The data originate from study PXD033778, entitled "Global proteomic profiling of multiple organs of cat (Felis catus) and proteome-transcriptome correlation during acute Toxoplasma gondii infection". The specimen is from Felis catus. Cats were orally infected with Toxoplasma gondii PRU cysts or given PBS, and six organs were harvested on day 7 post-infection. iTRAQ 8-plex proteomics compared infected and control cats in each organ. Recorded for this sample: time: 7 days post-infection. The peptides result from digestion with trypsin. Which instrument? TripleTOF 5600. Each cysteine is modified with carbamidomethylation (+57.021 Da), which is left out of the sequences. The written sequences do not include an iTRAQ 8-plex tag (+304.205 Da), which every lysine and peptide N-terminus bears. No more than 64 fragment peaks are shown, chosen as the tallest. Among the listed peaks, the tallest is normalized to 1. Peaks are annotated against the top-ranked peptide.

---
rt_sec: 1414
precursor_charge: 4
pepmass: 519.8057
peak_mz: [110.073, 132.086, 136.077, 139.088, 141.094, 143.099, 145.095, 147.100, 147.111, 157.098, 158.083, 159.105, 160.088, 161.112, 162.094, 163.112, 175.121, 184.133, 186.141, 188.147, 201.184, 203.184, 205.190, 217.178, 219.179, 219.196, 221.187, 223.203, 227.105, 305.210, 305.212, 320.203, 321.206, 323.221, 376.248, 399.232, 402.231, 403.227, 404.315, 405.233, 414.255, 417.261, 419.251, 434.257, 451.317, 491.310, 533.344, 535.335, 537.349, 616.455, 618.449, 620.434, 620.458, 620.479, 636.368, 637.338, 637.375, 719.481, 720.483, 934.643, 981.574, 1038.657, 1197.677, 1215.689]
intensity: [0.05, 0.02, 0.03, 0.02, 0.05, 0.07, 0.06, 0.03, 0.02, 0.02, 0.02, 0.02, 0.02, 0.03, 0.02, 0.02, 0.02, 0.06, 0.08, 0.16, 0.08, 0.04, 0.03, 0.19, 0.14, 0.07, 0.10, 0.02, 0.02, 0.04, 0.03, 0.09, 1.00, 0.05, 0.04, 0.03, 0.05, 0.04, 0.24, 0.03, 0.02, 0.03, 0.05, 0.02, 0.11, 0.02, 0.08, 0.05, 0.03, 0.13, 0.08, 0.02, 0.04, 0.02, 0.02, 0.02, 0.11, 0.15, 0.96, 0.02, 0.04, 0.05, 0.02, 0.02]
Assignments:
- y1, 451.317
- b1, 434.257
- b3, 981.574
- b5, 1215.689
- b5-H2O, 1197.677
- cleaved tag, 305.212
Call: EKDFSPEALK
Posterior probability: 90%
Molecular formula: C73[13C]21H154N21[15N]3O27
Matched intensity: 5%
Bonds covered: 4 of 9
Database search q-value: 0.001
Observed mass: 2075.194 Da